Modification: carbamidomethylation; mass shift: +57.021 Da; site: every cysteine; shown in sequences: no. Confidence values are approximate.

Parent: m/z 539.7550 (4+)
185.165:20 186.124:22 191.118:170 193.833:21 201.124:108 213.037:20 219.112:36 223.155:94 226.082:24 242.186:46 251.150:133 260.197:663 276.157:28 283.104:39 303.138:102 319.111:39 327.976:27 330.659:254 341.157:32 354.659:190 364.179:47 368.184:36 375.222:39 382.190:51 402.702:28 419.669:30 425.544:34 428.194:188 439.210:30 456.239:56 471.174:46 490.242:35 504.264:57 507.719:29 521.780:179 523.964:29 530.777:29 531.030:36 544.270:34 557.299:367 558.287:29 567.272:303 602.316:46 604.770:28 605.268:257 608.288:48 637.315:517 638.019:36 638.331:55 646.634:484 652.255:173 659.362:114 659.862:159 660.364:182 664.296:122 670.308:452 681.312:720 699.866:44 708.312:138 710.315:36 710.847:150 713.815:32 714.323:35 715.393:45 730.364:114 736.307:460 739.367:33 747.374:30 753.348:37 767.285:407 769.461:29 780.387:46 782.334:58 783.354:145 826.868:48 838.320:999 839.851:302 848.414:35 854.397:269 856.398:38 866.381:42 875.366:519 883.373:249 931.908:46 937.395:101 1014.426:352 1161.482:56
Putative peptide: FADRDMFCAGRVPEEDLK, probability 99%
Theoretical neutral mass: 2154.9827 Da
Observed mass: 2154.991 Da
Residues whose order the peaks leave open: G10-R11, P13-E14, L17-K18
Annotated peaks:
mz,ion
191.118,a2
219.112,b2
242.186,y2-H2O
260.197,y2
303.138,b5++
375.222,y3
471.174,internal-PEED
490.242,b4
504.264,y4
521.780,y9++
557.299,y10++
605.268,b5
608.288,y15+++
637.315,y11++
646.634,y16+++
664.296,b11++
670.308,y17+++
708.312,a6
710.847,y12++
713.815,b12++
714.323,b12++ 13C
730.364,y6
736.307,b6
753.348,b13-H2O++
826.868,b14++
883.373,b7

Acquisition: Sample source (organism): Homo sapiens. Conditions of this sample: run type: fraction series; material: cell lysate tryptic digest; method: 2D SCX-RP UHPLC-MS/MS, long gradients; fraction: SCX 500 mM salt step. The spectra were recorded with HCD fragmentation.